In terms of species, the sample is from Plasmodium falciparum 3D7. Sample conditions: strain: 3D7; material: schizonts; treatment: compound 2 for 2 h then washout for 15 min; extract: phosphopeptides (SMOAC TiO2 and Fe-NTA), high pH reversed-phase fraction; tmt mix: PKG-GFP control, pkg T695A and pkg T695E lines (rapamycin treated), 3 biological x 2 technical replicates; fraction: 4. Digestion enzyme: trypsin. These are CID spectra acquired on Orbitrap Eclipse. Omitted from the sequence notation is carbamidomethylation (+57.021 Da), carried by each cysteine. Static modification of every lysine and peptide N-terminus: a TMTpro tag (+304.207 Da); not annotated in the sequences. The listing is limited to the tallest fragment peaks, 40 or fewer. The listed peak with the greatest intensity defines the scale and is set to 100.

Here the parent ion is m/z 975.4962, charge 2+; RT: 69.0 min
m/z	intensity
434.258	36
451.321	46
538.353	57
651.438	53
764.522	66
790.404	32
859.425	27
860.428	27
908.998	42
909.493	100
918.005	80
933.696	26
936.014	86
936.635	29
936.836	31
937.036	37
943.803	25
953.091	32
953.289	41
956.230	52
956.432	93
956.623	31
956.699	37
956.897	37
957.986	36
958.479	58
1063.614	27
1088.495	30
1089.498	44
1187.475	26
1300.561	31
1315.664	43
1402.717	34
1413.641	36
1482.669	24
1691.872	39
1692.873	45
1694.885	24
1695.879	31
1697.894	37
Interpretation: EQNNS(ph)NDILSK
Probability correct: 99%
Alternatives: -
Modifications: phosphorylation on S5 | Elemental formula: C66[13C]14H135N18[15N]4O31P | Intensity explained: 22% | Backbone bonds with an ion: 6 of 10 | Taxon: Plasmodium falciparum | Measured neutral mass: 1948.978 Da | Order not fixed by the main ion series: Q2-N4, S5-D7
Fragment annotation: 434.258 b1; 451.321 y1; 538.353 y2; 651.438 y3; 764.522 y4; 790.404 b4; 859.425 b5-H3PO4; 860.428 b5-H3PO4 M+1; 1088.495 b7-H3PO4